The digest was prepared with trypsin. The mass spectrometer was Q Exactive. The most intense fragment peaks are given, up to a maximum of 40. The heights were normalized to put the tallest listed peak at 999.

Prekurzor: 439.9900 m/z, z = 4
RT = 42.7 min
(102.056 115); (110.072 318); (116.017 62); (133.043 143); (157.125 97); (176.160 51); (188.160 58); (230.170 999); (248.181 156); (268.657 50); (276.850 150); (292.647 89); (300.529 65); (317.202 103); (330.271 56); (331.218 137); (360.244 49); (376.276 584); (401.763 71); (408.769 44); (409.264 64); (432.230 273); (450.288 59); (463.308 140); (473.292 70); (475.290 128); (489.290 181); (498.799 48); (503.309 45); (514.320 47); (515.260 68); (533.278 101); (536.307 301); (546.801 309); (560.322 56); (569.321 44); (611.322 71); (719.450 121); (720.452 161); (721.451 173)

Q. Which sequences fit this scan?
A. [TMT6plex]-SDTSK[TMT6plex]DEC[Carbamidomethyl]K[TMT6plex] 0.99

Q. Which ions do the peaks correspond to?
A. 102.056 -> Imm-E; 133.043 -> Imm-C(cam); 230.170 -> tag ion; 268.657 -> y2 2+; 317.202 -> b1; 376.276 -> y1; 432.230 -> b2; 489.290 -> b5 2+; 533.278 -> b3; 536.307 -> y2; 546.801 -> b6 2+; 560.322 -> SK[TMT6plex]D internal; 569.321 -> y5 2+; 611.322 -> b7 2+

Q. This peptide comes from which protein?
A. Serotransferrin (TF, A0ABI7XZV6), residues 356 to 364.

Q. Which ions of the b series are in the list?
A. b1, b2, b3, b5, b6 and b7.